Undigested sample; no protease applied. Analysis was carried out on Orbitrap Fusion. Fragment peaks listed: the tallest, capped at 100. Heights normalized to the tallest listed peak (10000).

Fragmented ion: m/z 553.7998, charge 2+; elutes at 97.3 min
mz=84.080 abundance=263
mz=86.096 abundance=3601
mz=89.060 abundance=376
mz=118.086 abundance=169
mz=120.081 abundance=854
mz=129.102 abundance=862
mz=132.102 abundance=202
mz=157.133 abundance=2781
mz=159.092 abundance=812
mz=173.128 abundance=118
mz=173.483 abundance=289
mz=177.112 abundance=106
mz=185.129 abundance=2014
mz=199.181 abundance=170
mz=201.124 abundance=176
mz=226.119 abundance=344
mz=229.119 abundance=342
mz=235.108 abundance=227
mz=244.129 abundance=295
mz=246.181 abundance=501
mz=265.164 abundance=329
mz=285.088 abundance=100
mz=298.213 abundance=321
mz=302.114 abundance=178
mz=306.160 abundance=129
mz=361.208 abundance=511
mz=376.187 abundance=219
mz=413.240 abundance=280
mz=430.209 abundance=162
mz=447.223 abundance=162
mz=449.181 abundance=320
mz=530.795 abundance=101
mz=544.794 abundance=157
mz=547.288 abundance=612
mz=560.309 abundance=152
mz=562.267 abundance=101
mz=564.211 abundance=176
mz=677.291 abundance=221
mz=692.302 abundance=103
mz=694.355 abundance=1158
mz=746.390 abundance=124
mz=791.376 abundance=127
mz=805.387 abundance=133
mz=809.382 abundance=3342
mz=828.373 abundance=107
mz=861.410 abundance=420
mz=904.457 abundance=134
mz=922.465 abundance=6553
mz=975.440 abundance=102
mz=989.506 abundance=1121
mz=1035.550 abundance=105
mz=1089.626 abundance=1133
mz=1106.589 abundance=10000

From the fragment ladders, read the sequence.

The precursor, m/z 553.7998 with charge state 2+, has neutral mass 1105.585 Da.

Reading from the C-terminal end, the y series starts at water plus a proton (19.018):
y1 118.086: +99.068 = V
y2 246.181: +128.095 = K
y3 361.208: +115.027 = D
y4 547.288: +186.080 = W
y5 694.355: +147.067 = F
y6 809.382: +115.027 = D
y7 922.465: +113.083 = L/I
y8 1035.550: +113.085 = L/I
Delta (MH+ - last y): 71.04 = A

b series | from N-terminus | start H+ (1.007):
b2 185.129: +184.122 = possibly A + L/I (order not shown)
b3 298.213: +113.084 = L/I
b4 413.240: +115.027 = D
b5 560.309: +147.069 = F
b6 746.390: +186.081 = W
b7 861.410: +115.020 = D
b8 989.506: +128.096 = K
Step from the final b ion to the whole peptide (MH+ - H2O): 99.08 = V

The peptide in the match is ALIDFWDKV, at 1105.581 Da by calculation. Note that the steps do not separate L from I.

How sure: 99%
Fragment ions: 118.086 [y1], 246.181 [y2], 361.208 [y3], 547.288 [y4], 694.355 [y5], 809.382 [y6], 922.465 [y7], 1035.550 [y8], 185.129 [b2], 298.213 [b3], 413.240 [b4], 560.309 [b5], 746.390 [b6], 861.410 [b7], 989.506 [b8], 791.376 [y6-H2O], 904.457 [y7-H2O], 157.133 [a2], 544.794 [prec-H2O 2+], 1106.589 [prec], 201.124 [internal ID-CO], 229.119 [internal ID], 244.129 [internal DK], 302.114 [internal WD], 376.187 [internal IDF], 430.209 [internal WDK], 449.181 [internal DFW], 562.267 [internal IDFW], 564.211 [internal DFWD], 84.080 [immonium K-NH3], 86.096 [immonium L/I], 120.081 [immonium F], 159.092 [immonium W]